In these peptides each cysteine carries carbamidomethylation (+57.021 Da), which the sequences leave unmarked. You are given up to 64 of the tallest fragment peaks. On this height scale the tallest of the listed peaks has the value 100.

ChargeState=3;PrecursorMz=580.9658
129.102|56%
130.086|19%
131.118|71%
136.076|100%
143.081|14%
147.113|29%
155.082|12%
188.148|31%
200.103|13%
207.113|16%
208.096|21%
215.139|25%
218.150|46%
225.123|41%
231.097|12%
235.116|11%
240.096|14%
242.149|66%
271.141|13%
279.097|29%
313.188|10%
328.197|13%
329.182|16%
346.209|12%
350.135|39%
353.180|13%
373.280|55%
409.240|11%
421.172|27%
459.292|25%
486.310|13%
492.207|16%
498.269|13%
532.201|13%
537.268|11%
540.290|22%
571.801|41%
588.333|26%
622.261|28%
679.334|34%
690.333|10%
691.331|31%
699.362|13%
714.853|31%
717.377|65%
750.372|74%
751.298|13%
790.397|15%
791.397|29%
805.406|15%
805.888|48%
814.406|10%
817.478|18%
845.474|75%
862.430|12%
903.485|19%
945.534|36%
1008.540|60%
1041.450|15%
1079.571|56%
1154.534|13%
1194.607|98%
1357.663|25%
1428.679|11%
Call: IQAAYDAYKEELQAK
Confidence in the match: 0.99
Molecular formula: C78H121N19O26 | Theoretical neutral mass: 1739.8730 Da | Error: +1.5 ppm | Matched intensity: 65% | Cleavages seen: 14 of 14 | From protein: C2H2-type domain-containing protein (SMACR_00619, A0A8S8ZV30) | Observed mass: 1739.876 Da
Ion assignments:
- y(1)-H2O, 129.102
- y(1)-NH3, 130.086
- imm Y, 136.076
- internal-AA, 143.081
- y(1), 147.113
- internal-QA, 200.103
- y(2), 218.150
- b(2)-NH3, 225.123
- b(2), 242.149
- internal-QAA, 271.141
- internal-YD, 279.097
- b(3), 313.188
- y(3)-H2O, 328.197
- y(3)-NH3, 329.182
- y(3), 346.209
- internal-AYD, 350.135
- internal-AAYD, 421.172
- y(4), 459.292
- y(9)++, 540.290
- y(5), 588.333
- y(11)++, 679.334
- y(6)-H2O, 699.362
- y(12)++, 714.853
- y(6), 717.377
- y(13)++, 750.372
- y(14)-NH3++, 805.888
- y(14)++, 814.406
- y(7), 845.474
- y(8), 1008.540
- y(9), 1079.571
- y(10), 1194.607
- y(11), 1357.663

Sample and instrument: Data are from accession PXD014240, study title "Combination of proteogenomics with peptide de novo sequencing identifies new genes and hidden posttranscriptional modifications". Organism(s): Sordaria macrospora. Experimental condition: strain: R19027 (wild type); genotype: wild type; genome: PRJNA391581; material: mycelium; time: 7 days; medium: BMM liquid medium; method: trypsin digestion, pH 8. Digestion was done with trypsin.